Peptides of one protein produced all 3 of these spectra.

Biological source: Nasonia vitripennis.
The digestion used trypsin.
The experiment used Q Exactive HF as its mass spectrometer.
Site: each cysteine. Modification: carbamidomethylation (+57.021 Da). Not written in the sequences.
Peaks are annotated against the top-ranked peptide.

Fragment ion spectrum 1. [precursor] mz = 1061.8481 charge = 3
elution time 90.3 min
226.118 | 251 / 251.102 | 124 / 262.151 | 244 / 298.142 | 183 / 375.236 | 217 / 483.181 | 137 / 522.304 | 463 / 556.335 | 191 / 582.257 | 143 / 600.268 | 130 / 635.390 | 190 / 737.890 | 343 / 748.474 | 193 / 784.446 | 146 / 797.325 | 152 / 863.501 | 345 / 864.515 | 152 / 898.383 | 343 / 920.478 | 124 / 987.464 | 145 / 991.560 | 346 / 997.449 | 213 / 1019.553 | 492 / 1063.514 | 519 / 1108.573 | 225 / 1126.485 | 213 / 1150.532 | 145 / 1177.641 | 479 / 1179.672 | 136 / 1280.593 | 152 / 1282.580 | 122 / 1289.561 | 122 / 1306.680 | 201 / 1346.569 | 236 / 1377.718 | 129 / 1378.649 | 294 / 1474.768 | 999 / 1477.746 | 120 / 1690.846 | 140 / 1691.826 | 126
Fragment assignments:
m/z 262.151: y2
m/z 375.236: y3
m/z 522.304: y4
m/z 635.390: y5
m/z 748.474: y6
m/z 863.501: y7
m/z 991.560: y8
m/z 1177.641: y9
m/z 1306.680: y10
m/z 1377.718: y11
m/z 1474.768: y12
m/z 737.890: y12^2
m/z 1690.846: y14
m/z 251.102: b2
m/z 600.268: b5
m/z 582.257: b5-H2O
m/z 298.142: EPA internal
Putative peptide: SYSYVVGLSSDTSFSEPAEWQDLLFLSR
Chance of being right: 0.99

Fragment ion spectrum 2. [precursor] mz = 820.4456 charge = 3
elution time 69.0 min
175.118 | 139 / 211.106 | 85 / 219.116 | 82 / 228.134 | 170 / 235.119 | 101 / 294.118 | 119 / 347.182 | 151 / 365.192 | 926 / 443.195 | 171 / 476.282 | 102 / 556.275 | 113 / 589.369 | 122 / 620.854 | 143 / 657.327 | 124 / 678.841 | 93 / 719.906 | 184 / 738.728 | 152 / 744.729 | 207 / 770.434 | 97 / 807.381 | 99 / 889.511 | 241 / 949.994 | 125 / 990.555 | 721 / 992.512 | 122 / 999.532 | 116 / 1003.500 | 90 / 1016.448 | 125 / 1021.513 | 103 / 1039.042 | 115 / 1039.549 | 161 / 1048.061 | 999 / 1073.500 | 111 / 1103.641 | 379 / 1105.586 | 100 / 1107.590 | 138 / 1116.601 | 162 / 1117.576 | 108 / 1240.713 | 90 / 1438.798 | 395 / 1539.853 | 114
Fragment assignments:
m/z 175.118: y1
m/z 476.282: y4
m/z 589.369: y5
m/z 889.511: y8
m/z 990.555: y9
m/z 1103.641: y10
m/z 1240.713: y11
m/z 620.854: y11^2
m/z 1438.798: y13
m/z 719.906: y13^2
m/z 1539.853: y14
m/z 770.434: y14^2
m/z 949.994: y17^2
m/z 999.532: y18^2
m/z 1048.061: y19^2
m/z 1116.601: y20^2
m/z 744.729: y20^3
m/z 228.134: b2
m/z 365.192: b3
m/z 807.381: b7
m/z 1021.513: b9
m/z 678.841: b12^2
m/z 992.512: b18^2
m/z 1039.042: y19-H2O^2
m/z 1039.549: y19-NH3^2
m/z 1107.590: y20-H2O^2
m/z 211.106: b2-NH3
m/z 347.182: b3-H2O
m/z 1003.500: b9-H2O
m/z 235.119: HP internal
m/z 443.195: PVMD internal
m/z 556.275: PVMDI internal
m/z 657.327: PVMDIT internal
Putative peptide: VQHPVMDITPTHLTSNVISTLR
Chance of being right: 0.90

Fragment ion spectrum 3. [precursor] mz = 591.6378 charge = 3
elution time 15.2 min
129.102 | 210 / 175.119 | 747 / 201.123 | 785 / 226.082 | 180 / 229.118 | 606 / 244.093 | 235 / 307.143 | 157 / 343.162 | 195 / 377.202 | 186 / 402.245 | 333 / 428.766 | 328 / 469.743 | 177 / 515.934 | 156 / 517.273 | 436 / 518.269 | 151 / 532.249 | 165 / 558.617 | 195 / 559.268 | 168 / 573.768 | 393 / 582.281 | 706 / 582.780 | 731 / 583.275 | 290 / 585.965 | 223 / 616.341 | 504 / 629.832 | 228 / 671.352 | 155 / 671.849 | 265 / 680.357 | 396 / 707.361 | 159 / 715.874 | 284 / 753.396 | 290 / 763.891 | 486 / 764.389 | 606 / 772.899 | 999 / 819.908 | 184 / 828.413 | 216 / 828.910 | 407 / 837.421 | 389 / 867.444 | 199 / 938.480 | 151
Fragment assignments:
m/z 175.119: y1
m/z 428.766: y6^2
m/z 629.832: y10^2
m/z 680.357: y11^2
m/z 715.874: y12^2
m/z 772.899: y13^2
m/z 837.421: y14^2
m/z 558.617: y14^3
m/z 229.118: b2
m/z 343.162: b3
m/z 671.352: y11-H2O^2
m/z 671.849: y11-NH3^2
m/z 707.361: y12-NH3^2
m/z 763.891: y13-H2O^2
m/z 764.389: y13-NH3^2
m/z 828.413: y14-H2O^2
m/z 828.910: y14-NH3^2
m/z 201.123: a2
m/z 585.965: precursor-NH3^3
Putative peptide: VENATSEADRQQLRR
Chance of being right: 0.99
Likely interfering peptide: ENANHVDLNR (2+), giving b2 244.093, y3 402.245, y4 517.273, y5 616.341, y6 753.396, y7 867.444, y8 938.480

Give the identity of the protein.
GMP synthase (glutamine-hydrolyzing) (A0A7M7QSJ6).

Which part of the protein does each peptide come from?
VENATSEADRQQLRR (523-537), SYSYVVGLSSDTSFSEPAEWQDLLFLSR (562-589), VQHPVMDITPTHLTSNVISTLR (609-630).

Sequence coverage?
The protein has 734 residues and they cover 65 of them (9%).